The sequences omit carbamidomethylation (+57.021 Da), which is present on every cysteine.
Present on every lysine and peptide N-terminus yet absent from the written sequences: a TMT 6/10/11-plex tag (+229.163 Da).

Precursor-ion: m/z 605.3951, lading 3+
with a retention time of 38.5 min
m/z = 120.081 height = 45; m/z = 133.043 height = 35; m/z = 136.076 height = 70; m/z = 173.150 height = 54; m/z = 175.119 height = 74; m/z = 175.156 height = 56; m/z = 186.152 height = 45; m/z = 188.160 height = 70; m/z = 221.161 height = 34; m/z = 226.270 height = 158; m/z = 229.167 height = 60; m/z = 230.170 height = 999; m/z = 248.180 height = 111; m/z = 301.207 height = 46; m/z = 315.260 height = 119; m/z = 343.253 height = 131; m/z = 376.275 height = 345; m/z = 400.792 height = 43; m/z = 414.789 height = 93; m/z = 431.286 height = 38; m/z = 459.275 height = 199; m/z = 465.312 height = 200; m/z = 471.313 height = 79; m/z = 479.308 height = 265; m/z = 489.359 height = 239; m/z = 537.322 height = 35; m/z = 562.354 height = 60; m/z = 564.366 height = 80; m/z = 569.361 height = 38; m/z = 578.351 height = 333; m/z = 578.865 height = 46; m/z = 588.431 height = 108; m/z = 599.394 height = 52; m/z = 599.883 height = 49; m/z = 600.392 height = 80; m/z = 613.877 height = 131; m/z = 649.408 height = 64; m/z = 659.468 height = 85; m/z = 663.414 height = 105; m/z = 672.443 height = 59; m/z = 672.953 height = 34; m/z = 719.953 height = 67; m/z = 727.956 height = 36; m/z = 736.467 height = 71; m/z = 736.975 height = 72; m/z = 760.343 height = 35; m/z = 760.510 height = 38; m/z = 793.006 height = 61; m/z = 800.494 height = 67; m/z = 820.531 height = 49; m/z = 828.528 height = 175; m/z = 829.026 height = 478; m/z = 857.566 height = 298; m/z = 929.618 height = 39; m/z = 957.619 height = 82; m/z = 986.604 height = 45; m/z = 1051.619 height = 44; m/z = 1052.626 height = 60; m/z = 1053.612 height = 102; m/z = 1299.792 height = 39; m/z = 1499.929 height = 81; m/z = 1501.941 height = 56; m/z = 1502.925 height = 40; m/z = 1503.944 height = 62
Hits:
1. IQKEPTAVLK - very strong, 99%
Chemical formula: C75[13C]12H151N16[15N]3O21; Calculated monoisotopic mass: 1813.1646 Da; Share of listed intensity explained: 56%; Backbone bonds with an ion: 9 of 9; Protein match: HEAT repeat-containing protein 1 (HEATR1, Q9H583); Position in protein: 1045-1054; Order not shown by the fragments: none
Peak assignments: {"cleaved tag": 230.170, "a1": 315.260, "b1": 343.253, "y1": 376.275, "b3²⁺": 414.789, "b2": 471.313, "b4²⁺": 479.308, "y2": 489.359, "b6-H2O²⁺": 569.361, "b6²⁺": 578.351, "y3": 588.431, "precursor-H2O³⁺": 599.394, "b7²⁺": 613.877, "y4": 659.468, "b8²⁺": 663.414, "y8²⁺": 672.443, "b9²⁺": 719.953, "y9-NH3²⁺": 727.956, "y9²⁺": 736.467, "y9²⁺+i": 736.975, "y5": 760.510, "y6": 857.566, "a4": 929.618, "b4": 957.619, "y7": 986.604}

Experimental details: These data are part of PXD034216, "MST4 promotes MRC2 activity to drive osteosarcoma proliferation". The sample was taken from Homo sapiens. Cell pellets lysed in SDT buffer, FASP trypsin digestion, TMT 6-plex labelling, high-pH reverse-phase fractionation, nanoLC C18 separation, Orbitrap data-dependent top10 HCD acquisition in positive mode. Digestion enzyme: trypsin. Fragmentation was carried out by HCD, with Orbitrap Fusion as the instrument.